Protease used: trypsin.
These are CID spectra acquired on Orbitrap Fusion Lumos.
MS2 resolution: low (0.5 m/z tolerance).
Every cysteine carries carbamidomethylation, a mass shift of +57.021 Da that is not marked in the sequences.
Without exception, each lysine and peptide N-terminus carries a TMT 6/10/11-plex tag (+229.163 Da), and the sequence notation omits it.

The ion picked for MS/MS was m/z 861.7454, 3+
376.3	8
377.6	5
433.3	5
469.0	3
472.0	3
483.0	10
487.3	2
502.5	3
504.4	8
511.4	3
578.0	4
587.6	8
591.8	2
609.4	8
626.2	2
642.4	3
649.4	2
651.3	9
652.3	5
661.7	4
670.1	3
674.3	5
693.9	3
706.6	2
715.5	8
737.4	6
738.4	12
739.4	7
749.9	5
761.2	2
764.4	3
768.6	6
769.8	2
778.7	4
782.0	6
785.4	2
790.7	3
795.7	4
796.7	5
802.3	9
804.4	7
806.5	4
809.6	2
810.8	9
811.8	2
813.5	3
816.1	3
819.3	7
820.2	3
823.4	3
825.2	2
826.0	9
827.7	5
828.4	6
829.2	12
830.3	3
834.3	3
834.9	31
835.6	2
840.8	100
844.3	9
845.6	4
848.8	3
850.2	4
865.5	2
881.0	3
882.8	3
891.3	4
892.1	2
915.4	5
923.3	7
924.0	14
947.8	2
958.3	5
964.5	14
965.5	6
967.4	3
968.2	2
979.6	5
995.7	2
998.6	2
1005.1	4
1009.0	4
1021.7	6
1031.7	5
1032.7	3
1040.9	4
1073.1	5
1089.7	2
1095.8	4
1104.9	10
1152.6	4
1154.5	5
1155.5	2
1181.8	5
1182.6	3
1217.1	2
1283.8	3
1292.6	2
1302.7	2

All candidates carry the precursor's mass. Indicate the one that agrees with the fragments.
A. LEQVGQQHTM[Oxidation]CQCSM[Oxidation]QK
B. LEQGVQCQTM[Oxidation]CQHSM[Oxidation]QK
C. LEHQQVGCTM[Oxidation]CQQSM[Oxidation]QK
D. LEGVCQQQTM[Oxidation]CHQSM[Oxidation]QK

Option C. A count of matched b and y ions gives 11 for A, 12 for B, 25 for C and 13 for D.

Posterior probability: 0.99
Labelled peaks: 376.3 y1, 483.0 b6²⁺, 504.4 y2, 609.4 b3, 651.3 y3, 652.3 y3+i, 737.4 b4, 738.4 y4, 739.4 y4+i, 810.8 y11²⁺, 865.5 b5, 924.0 y13²⁺, 964.5 b6, 965.5 b6+i, 1104.9 b16²⁺, 1154.5 y7, 1155.5 y7+i